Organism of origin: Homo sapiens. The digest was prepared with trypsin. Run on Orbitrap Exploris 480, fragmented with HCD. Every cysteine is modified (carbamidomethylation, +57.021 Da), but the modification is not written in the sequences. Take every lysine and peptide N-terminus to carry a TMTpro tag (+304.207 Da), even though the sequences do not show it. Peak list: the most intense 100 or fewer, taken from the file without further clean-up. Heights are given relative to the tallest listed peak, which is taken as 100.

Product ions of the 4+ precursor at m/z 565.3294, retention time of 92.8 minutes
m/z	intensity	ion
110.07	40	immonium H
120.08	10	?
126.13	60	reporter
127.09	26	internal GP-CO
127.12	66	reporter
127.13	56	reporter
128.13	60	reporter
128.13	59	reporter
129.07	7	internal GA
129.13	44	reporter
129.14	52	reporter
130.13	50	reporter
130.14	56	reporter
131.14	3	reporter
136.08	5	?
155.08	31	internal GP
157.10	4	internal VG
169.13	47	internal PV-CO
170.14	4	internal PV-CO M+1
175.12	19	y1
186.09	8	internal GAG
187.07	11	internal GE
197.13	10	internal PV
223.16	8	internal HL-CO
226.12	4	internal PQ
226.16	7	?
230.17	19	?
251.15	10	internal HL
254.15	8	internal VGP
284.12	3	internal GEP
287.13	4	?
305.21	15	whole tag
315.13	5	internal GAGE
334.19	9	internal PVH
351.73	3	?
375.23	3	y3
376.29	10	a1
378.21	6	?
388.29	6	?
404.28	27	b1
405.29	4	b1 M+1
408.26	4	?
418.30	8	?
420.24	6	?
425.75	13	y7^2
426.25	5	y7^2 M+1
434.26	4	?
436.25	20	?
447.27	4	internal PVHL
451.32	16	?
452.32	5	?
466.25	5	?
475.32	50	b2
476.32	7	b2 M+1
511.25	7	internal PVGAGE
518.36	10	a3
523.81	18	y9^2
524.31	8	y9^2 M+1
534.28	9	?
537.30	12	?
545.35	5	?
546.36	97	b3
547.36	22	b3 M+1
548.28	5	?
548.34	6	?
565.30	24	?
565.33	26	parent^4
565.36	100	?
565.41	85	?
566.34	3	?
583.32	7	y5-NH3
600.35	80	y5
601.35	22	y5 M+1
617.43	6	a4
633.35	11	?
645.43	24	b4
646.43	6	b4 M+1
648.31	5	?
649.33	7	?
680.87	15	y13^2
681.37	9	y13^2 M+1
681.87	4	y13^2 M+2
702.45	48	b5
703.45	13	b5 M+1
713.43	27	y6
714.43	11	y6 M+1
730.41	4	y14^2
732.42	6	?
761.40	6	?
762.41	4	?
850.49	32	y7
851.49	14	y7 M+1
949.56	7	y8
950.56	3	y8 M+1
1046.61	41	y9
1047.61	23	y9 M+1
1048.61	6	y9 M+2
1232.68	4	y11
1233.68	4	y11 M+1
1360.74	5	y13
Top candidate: VAAVGPVGAGEPVHLPQTVR
Match confidence: confident, 99%
Modified residues: only the fixed ones; Elemental formula: C95[13C]7H169N27[15N]2O28; Mass error: +0.8 ppm; Explained intensity: 78%; Source protein: Obscurin (OBSCN, Q5VST9); Protein positions: 4596-4615; Organism: Homo sapiens; Precursor neutral mass: 2257.288 Da; Residues whose order the peaks leave open: G8-A9, G10-E11, P16-Q17, T18-V19